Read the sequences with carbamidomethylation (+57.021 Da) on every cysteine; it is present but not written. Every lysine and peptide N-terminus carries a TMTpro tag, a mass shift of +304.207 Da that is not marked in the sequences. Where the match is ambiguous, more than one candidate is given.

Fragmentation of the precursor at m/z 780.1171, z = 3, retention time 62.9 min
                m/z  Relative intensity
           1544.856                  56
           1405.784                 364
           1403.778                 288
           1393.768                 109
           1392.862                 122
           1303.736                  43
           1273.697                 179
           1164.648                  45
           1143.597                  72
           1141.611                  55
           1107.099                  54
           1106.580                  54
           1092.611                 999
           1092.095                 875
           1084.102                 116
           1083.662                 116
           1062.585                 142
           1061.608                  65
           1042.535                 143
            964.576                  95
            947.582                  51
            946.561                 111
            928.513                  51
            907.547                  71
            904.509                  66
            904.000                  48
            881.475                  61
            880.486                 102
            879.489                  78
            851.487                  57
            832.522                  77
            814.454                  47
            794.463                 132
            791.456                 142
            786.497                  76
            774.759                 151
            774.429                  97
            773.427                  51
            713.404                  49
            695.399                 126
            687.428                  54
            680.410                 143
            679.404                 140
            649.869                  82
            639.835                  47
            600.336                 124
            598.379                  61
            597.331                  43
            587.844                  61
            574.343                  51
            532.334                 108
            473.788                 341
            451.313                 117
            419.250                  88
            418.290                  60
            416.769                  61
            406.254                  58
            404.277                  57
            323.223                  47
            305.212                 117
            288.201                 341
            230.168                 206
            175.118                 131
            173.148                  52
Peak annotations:
ion	m/z
y1 +R	175.118
y5	832.522
y5 2+	416.769
y6 +N	946.561
y6 2+	473.788
y7 +D	1061.608
y8 2+ +L	587.844
y9 +E	1303.736
y11 +LQ	1544.856
y13 2+ +YV	904.000
b1 +N	419.250
b2 +I	532.334
b3 +Y	695.399
b4 +V	794.463
b5 +L	907.547
b7 +QE	1164.648
prec-NH3 3+	774.429
intact tag	305.212
prec-NH3 3+ isotope	774.759
y13 2+ isotope	904.509
Proposed sequence: NIYVLQELDNPGAKR
How sure: very likely, 90%
Modifications: only the fixed ones | Calculated mass: 2337.3302 Da | Share of listed intensity explained: 24% | Backbone bonds with an ion: 11 of 14 | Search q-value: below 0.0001 | Protein match: X-ray repair cross-complementing protein 6 (XRCC6, P12956) | Protein positions: 101-115 | Residues the ladder does not order: P11-K14

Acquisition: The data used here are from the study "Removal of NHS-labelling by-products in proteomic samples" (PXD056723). The study's record names Homo sapiens and Bos taurus. The sample: strain: Expi293; material: cell line tryptic peptides; treatment: Tris quench. Proteins were digested with trypsin. Data were collected with HCD fragmentation on Orbitrap Ascend.